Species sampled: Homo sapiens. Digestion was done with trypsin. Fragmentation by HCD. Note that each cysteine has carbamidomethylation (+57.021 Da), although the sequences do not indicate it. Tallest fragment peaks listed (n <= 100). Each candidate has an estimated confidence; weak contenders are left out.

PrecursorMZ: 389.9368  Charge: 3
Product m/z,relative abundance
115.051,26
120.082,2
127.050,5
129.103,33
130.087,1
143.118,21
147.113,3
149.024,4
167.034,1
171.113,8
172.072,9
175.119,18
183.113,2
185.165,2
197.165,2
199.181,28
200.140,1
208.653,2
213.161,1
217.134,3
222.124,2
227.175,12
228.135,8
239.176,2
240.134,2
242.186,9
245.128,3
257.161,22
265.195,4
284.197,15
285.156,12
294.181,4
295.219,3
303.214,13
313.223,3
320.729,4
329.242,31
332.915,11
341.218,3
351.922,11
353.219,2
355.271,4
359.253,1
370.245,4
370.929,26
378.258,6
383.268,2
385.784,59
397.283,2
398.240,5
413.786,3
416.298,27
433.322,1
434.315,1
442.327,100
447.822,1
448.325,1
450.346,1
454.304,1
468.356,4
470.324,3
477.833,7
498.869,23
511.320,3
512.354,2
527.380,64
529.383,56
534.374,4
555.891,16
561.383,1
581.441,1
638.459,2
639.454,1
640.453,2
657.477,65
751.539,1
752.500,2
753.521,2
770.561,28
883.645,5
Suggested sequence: GGGLIIKILKR [high]
PTMs: none
Calculated mass: 1166.7863 Da
Explained intensity: 86%
From protein: BBSome complex member BBS1 (BBS1, Q8NFJ9)
Position in protein: 394-404
Species: Homo sapiens
Neutral mass: 1166.789 Da
Fragment matches: y1 = 175.119, y2 = 303.214, y3 = 416.298, y3^2 = 208.653, y4 = 529.383, y4^2 = 265.195, y5 = 657.477, y5^2 = 329.242, y6 = 770.561, y6^2 = 385.784, y7 = 883.645, y7^2 = 442.327, y8^2 = 498.869, y8^3 = 332.915, y9^2 = 527.380, y9^3 = 351.922, y10^2 = 555.891, y10^3 = 370.929, b2 = 115.051, b3 = 172.072, b4 = 285.156, b5 = 398.240, b6 = 511.320, b8 = 752.500, y3-NH3^2 = 200.140, y4-NH3 = 512.354, y5-NH3 = 640.453, y5-NH3^2 = 320.729, a4 = 257.161, a5 = 370.245, internal GL-CO = 143.118, internal GL = 171.113, internal LI-CO = 199.181, internal LI = 227.175, internal GGL = 228.135, internal IK = 242.186, internal GLI = 284.197, internal GGLI = 341.218, internal IIK = 355.271, internal GLII = 397.283, internal LIIK = 468.356